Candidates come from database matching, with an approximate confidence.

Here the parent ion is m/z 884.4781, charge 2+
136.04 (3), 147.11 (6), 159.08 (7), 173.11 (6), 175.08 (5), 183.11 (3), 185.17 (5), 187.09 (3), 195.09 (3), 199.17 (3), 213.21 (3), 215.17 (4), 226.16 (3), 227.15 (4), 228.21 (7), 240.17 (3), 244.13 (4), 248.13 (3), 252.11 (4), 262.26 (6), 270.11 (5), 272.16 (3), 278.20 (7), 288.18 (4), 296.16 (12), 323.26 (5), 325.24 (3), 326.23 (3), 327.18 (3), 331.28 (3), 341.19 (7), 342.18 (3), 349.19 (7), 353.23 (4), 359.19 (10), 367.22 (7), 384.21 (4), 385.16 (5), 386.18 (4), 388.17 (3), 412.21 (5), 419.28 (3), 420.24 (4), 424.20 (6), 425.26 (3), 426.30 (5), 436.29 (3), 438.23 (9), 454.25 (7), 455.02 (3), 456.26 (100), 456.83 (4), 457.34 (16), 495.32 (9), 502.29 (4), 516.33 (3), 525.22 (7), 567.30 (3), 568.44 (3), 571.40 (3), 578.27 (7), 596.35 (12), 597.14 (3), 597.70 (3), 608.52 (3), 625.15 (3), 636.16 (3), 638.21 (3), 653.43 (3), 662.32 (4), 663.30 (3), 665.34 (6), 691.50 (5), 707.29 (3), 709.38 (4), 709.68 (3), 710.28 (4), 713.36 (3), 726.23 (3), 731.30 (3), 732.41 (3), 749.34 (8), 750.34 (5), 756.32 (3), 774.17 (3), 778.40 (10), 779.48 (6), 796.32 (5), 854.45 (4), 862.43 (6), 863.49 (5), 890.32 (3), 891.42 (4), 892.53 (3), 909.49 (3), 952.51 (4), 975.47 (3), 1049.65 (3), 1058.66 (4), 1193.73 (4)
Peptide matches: {"TPAALAALSLTGSGTPPTAA": "confident"}
Modifications: none; Chemical formula: C77H130N20O27; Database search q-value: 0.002; Organism: Mus musculus; Cleavage: one end was not made by the enzyme
Fragment annotation: 262.26 y3, 359.19 y4, 456.26 y5, 199.17 b2, 270.11 b3, 454.25 b5, 525.22 b6, 596.35 b7, 709.38 b8, 909.49 b10, 244.13 y3-H2O, 438.23 y5-H2O, 252.11 b3-H2O, 323.26 b4-H2O, 436.29 b5-H2O, 578.27 b7-H2O, 691.50 b8-H2O, 778.40 b9-H2O, 1049.65 b12-H2O, 1193.73 b14-H2O, 426.30 a5, 779.48 b9-H2O isotope

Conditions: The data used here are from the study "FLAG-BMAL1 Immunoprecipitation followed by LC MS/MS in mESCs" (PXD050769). This one is from Mus musculus. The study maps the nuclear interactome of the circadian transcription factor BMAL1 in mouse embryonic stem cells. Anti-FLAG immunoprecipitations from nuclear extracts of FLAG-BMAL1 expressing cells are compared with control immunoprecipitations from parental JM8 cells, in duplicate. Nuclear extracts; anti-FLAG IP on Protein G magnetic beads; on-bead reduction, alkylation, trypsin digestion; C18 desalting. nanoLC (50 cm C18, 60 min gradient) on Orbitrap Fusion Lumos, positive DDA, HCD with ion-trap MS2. Experimental condition: strain: embryonic stem cells; material: nuclear extract; genotype: FLAG-BMAL1 expressing; treatment: anti-FLAG immunoprecipitation; extract: anti-FLAG pull-down, on-bead tryptic digest. Enzyme used for proteolysis: trypsin. The fragmentation method was HCD. Fragment tolerance: 0.5 m/z.